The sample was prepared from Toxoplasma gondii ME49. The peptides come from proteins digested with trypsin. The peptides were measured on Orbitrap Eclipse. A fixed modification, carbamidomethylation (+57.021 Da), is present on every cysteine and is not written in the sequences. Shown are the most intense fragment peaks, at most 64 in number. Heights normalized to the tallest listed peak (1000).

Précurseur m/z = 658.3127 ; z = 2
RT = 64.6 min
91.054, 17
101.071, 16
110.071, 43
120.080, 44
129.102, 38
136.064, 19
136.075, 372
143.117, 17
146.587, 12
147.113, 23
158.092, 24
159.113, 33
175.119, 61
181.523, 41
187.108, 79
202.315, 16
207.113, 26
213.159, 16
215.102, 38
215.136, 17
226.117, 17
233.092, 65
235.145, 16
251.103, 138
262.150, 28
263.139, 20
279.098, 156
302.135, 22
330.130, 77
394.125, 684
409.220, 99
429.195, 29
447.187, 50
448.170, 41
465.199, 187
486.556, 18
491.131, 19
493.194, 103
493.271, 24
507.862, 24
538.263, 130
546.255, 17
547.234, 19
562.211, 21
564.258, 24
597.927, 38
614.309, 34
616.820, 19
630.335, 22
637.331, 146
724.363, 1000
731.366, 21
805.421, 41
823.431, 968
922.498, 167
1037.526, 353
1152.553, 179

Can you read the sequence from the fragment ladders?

The precursor sits at m/z 658.3127 with charge 2+, so the neutral mass is 1314.611 Da.

The y series is read from the C-terminus and starts from water plus a proton (19.018):
y1 175.119: +156.101 = R
y2 262.150: +87.031 = S
y3 409.220: +147.070 = F
y4 538.263: +129.043 = E
y5 637.331: +99.068 = V
y6 724.363: +87.032 = S
y7 823.431: +99.068 = V
y8 922.498: +99.067 = V
y9 1037.526: +115.028 = D
y10 1152.553: +115.027 = D
From: last y ion; to: whole peptide (MH+); difference: 163.07 = Y

b ions in order from the N-terminus, measured from a proton (1.007):
b2 279.098: +278.091 = a gap that may be D + Y, or F + M, or M + M(+15.99) (this step gives no order)
b3 394.125: +115.027 = D
b4 493.194: +99.069 = V

We match the spectrum to YDDVVSVEFSR, calculated mass 1314.609 Da.

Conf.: almost certain
Labelled peaks: y1 at 175.119, y2 at 262.150, y3 at 409.220, y4 at 538.263, y5 at 637.331, y6 at 724.363, y7 at 823.431, y8 at 922.498, y9 at 1037.526, y10 at 1152.553, b2 at 279.098, b3 at 394.125, b4 at 493.194, y1-NH3 at 158.092, y7-H2O at 805.421, a2 at 251.103, a4 at 465.199, internal-VS-CO at 159.113, internal-VS at 187.108, internal-DV at 215.102, internal-DDV at 330.130, internal-DDVV at 429.195, imm F at 120.080, imm Y at 136.075